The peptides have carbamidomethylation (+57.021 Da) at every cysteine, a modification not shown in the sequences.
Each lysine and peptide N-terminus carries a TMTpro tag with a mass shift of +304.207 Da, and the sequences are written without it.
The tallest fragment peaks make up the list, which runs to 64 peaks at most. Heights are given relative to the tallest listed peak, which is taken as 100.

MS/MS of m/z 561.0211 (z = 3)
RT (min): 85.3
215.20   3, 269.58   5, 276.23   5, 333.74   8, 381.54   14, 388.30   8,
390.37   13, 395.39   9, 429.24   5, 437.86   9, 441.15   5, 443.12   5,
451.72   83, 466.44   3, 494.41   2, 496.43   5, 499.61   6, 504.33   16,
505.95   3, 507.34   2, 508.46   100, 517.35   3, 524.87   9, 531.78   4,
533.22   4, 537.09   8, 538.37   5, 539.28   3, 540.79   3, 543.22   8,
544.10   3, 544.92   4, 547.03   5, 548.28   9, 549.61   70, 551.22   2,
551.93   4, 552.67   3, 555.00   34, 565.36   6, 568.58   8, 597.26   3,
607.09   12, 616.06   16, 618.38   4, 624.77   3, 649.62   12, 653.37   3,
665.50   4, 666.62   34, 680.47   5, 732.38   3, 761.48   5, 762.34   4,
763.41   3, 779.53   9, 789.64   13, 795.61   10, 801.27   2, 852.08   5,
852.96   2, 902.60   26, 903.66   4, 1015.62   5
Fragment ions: 565.36 = y2 +NK | 666.62 = y3 +T | 779.53 = y4 +L | 390.37 = y4^2 | 789.64 = b5 | 395.39 = b5^2 | 902.60 = b6 +I | 508.46 = b7^2 +L | 616.06 = b9^2 +TN | 649.62 = y3-NH3 | 437.86 = y5-H2O^2 | 607.09 = b9-H2O^2 | 451.72 = y1 or b6^2 | 555.00 = p-H2O^3 | 903.66 = b6 M+1
Possible peptides:
1) SLINGILTNK	99%
Mods: only the fixed ones; Monoisotopic mass: 1680.0431 Da; Error: -1.0 ppm; Intensity explained: 55%; Taxon: Mus musculus; Measured neutral mass: 1680.041 Da; Order not fixed by the main ion series: S1-G5

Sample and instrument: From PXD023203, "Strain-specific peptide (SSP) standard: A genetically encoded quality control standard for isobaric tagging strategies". The material is from Mus musculus. Conditions of this sample: material: liver; mixed channels: liver from 8 mouse strains (129S1/SvImJ, A/J, C57BL/6J, CAST/EiJ, NOD/ShiLtJ, NZO/HlLtJ, PWK/PhJ, WSB/EiJ). For digestion, trypsin was used. Mass spectrometer Orbitrap Eclipse, fragmentation CID. Fragments were measured at unit resolution, so match them within 0.5 m/z.